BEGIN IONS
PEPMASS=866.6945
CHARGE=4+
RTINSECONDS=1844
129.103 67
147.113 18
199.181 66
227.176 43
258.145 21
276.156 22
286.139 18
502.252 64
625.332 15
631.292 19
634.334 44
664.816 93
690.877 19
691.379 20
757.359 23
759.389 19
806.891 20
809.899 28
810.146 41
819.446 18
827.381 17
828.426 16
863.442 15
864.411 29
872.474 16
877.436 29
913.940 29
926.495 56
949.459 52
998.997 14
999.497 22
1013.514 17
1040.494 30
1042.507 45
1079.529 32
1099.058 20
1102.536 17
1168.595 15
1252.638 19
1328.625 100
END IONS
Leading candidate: LLEDKYDYKVISVAVDVGQPEDDLKEPEEK
Match confidence: 0.99
Alternative assignments: none
Modified residues: none
Molecular formula: C154H243N35O55
Error: +5.6 ppm
Explained intensity: 89%
Backbone bonds with an ion: 20 of 29
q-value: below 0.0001
Species: Methanococcus maripaludis
Measured neutral mass: 3462.749 Da
Residues whose order the peaks leave open: E3-D7, G18-Q19, P20-E21, P27-E28
Fragment ions: 147.113 -> y1, 276.156 -> y2, 502.252 -> y4, 631.292 -> y5, 759.389 -> y6, 872.474 -> y7, 1102.536 -> y9, 1328.625 -> y11, 664.816 -> y11++, 757.359 -> y13++, 806.891 -> y14++, 864.411 -> y15++, 913.940 -> y16++, 949.459 -> y17++, 998.997 -> y18++, 1042.507 -> y19++, 1099.058 -> y20++, 810.146 -> y28++++, 227.176 -> b2, 877.436 -> b7, 1040.494 -> b8, 1168.595 -> b9, 634.334 -> b10++, 690.877 -> b11++, 819.446 -> b14++, 926.495 -> b16++, 129.103 -> y1-H2O, 258.145 -> y2-H2O, 625.332 -> b10-H2O++, 199.181 -> a2, 286.139 -> AVD internal, 691.379 -> b11++ 13C, 999.497 -> y18++ 13C

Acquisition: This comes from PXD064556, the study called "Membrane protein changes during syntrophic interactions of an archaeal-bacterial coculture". The study's record names Nitratidesulfovibrio vulgaris str. Hildenborough and Methanococcus maripaludis S2. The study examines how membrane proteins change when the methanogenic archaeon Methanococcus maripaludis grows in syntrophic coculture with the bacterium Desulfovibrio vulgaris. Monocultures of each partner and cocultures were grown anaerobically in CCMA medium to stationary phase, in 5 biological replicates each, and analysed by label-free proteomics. Sample conditions: treatment: monoculture; material: whole cells; medium: CCMA medium, anaerobic, 37 °C; time: stationary phase. The sample was digested using trypsin. Instrument and fragmentation method: Orbitrap Exploris 480, HCD.